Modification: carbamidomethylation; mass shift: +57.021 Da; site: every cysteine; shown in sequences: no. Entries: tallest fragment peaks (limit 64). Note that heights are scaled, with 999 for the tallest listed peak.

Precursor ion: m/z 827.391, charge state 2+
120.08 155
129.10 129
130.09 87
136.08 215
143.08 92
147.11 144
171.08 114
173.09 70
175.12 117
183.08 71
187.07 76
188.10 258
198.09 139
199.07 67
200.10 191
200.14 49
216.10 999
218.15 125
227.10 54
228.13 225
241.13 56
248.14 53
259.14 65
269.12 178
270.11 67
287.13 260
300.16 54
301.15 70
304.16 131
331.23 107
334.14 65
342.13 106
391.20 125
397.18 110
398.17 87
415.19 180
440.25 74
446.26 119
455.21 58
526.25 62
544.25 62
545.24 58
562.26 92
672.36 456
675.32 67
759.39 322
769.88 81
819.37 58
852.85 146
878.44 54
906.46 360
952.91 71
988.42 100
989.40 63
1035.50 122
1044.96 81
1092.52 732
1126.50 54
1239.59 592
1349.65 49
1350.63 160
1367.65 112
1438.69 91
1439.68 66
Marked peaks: 147.11 -> y1 | 218.15 -> y2 | 331.23 -> y3 | 446.26 -> y4 | 672.36 -> y6 | 759.39 -> y7 | 906.46 -> y8 | 1035.50 -> y9 | 1092.52 -> y10 | 1239.59 -> y11 | 1367.65 -> y12 | 1438.69 -> y13 | 216.10 -> b2 | 287.13 -> b3 | 415.19 -> b4 | 562.26 -> b5 | 129.10 -> y1-H2O | 130.09 -> y1-NH3 | 200.14 -> y2-H2O | 1349.65 -> y12-H2O | 1350.63 -> y12-NH3 | 675.32 -> y12-H2O^2 | 198.09 -> b2-H2O | 199.07 -> b2-NH3 | 269.12 -> b3-H2O | 270.11 -> b3-NH3 | 397.18 -> b4-H2O | 398.17 -> b4-NH3 | 544.25 -> b5-H2O | 545.24 -> b5-NH3 | 188.10 -> a2 | 259.14 -> a3 | 173.09 -> internal-TA | 187.07 -> internal-GE | 200.10 -> internal-AQ | 227.10 -> internal-PE | 300.16 -> internal-DLA | 301.15 -> internal-TAQ | 334.14 -> internal-FGE | 342.13 -> internal-PED | 455.21 -> internal-PEDL | 526.25 -> internal-PEDLA | 120.08 -> Imm-F
Assignment: NTAQFGEFSPEDLAK
Match confidence: very high
Modified residues: none; Monoisotopic mass: 1652.7682 Da; Bond coverage: 12 of 14; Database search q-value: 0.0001; Source protein: Heat-shock protein (GL50803_0016412, A8BQB8); Protein positions: 482-496; Observed mass: 1652.767 Da; Order taken from the database: N1-T2, P10-E11

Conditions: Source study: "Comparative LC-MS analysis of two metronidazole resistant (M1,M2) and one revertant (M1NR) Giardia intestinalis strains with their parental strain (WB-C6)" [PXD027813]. Taxon: Giardia lamblia ATCC 50803. Sample details: material: trophozoite cells; medium: TYI-S-33; strain: WB-C6; genotype: parental, metronidazole sensitive. The protease here was trypsin. Mass spectrometer Q Exactive Plus, fragmentation HCD.